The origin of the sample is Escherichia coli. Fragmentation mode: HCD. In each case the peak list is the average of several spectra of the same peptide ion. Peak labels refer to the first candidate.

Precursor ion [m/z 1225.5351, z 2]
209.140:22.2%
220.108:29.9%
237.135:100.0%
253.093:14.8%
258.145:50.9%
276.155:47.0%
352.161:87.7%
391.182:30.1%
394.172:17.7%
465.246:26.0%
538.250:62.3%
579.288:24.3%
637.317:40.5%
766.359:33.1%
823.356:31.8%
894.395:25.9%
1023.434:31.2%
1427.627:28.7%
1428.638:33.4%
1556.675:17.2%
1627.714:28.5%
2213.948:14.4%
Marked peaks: {"209.140": "a2", "237.135": "b2", "253.093": "int HD", "258.145": "y2-H2O", "276.155": "y2", "352.161": "b3", "391.182": "y3", "465.246": "b4", "538.250": "y4", "579.288": "b5", "637.317": "y5", "766.359": "y6", "823.356": "b7", "894.395": "b8", "1023.434": "b9", "1427.627": "y12", "1428.638": "y12 isotope", "1556.675": "y13", "1627.714": "y14", "2213.948": "y19"}
Leading candidate: VHDLNEDAEFDENGVEVFDEK
Estimated confidence: 99%
Could also be: none in contention
Mods: none | Chemical formula: C105H152N26O42 | Intensity explained: 94% | Bonds covered: 12 of 20